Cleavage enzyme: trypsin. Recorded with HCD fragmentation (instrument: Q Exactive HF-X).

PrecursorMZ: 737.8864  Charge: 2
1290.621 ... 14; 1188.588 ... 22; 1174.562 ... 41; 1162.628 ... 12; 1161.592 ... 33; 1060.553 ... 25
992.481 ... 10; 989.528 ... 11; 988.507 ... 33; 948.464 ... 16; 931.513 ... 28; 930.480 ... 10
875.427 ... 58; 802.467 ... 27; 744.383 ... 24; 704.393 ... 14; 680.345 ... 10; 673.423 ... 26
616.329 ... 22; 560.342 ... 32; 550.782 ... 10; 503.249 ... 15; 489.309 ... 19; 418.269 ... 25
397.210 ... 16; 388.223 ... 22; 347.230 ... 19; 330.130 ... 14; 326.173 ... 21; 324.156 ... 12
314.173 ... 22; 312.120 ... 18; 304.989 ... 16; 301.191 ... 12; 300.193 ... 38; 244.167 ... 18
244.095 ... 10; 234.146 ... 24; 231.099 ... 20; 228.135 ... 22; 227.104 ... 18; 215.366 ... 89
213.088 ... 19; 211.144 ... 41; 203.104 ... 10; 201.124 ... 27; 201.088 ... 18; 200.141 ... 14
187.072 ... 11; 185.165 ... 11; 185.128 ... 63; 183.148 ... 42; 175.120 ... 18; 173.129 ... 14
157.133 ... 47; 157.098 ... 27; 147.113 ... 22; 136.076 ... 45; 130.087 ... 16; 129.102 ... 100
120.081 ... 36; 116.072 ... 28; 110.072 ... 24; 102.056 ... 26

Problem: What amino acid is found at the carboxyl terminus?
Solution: K (lysine).

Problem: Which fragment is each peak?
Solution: 102.06 is immonium E; 129.10 is y(1)-H2O; 130.09 is y(1)-NH3; 147.11 is y(1); 157.13 is a(2); 185.13 is b(2); 234.15 is y(2); 314.17 is b(3); 347.23 is y(3); 397.21 is b(4)-H2O; 418.27 is y(4); 489.31 is y(5); 560.34 is y(6); 673.42 is y(7); 802.47 is y(8); 931.51 is y(9); 1060.55 is y(10); 1161.59 is y(11)

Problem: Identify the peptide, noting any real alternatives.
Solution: LAETEEELAAALSK [0.99]

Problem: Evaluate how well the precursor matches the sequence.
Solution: That is an error of +1.4 ppm, since the calculated m/z is 737.8854.

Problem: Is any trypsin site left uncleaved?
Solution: Count: 0.